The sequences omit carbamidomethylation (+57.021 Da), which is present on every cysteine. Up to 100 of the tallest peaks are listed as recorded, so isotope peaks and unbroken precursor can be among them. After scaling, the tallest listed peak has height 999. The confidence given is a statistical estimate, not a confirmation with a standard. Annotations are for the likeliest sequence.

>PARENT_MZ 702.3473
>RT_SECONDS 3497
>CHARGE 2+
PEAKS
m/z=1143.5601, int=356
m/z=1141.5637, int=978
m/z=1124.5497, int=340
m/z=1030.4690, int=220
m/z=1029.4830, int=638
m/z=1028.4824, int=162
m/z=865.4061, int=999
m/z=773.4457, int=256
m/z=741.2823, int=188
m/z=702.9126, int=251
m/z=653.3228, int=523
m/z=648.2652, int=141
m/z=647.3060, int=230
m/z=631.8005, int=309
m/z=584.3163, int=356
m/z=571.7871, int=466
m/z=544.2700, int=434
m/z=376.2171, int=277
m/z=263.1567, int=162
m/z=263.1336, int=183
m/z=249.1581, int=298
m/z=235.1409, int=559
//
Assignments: 544.27 (y4+) | 865.41 (y7+) | 1028.48 (y8+) | 1141.56 (y9+) | 263.13 (b2+) | 376.22 (b3+) | 1124.55 (y9-NH3+) | 235.14 (a2+)
Matches:
- VYLYYTGYYAK (confidence 90%)
Modified residues: none

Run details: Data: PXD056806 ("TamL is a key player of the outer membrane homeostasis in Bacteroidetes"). Sample origin: Flavobacterium johnsoniae. Conditions of this sample: medium: CYE medium. Cleaved with trypsin. The instrument used was timsTOF Pro.